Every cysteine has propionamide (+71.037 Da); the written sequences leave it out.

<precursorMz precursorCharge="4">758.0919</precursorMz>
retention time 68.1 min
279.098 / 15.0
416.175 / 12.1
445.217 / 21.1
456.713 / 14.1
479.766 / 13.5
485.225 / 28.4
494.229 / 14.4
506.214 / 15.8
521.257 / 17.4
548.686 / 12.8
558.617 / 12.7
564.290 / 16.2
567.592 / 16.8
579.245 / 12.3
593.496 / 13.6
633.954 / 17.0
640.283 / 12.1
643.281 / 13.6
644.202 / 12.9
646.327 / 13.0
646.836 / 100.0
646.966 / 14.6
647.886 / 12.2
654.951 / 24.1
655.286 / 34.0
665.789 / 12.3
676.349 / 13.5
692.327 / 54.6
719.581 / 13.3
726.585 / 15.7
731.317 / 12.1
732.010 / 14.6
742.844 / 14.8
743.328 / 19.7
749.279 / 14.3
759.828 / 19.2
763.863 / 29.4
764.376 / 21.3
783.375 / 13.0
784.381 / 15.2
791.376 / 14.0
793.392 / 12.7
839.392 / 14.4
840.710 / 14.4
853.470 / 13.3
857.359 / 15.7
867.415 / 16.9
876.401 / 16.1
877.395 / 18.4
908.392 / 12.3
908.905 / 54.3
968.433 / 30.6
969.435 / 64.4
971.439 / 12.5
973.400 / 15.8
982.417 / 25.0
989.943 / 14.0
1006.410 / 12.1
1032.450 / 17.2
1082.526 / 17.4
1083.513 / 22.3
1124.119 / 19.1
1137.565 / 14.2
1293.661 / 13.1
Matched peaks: 646.327 is y5; 783.375 is y6; 456.713 is y7^2+; 969.435 is y8; 485.225 is y8^2+; 1082.526 is y9; 646.836 is y11^2+; 763.863 is y13^2+; 567.592 is y14^3+; 908.392 is y15^2+; 654.951 is y16^3+; 416.175 is b4; 579.245 is b5; 692.327 is b6; 839.392 is b7; 968.433 is b8; 876.401 is y15-CH4SO^2+; 973.400 is y16-NH3^2+; 655.286 is y16^3+ isotope
What it could be:
1. DGKDYIFEVM(+15.99)DCSM(+15.99)PLIGEHQVEDR (prob. 99%)
Theoretical neutral mass: 3028.3253 Da | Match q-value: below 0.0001 | Species: Homo sapiens | Residues the ladder does not order: D1-D4, S13-M14, P15-L16, Q21-R25

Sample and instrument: Origin (species): Homo sapiens. Sample conditions: material: cerebral cortex; clinical group: chronic traumatic encephalopathy; extract: sarkosyl-insoluble fraction. The digesting enzyme was trypsin. Acquired on timsTOF Pro.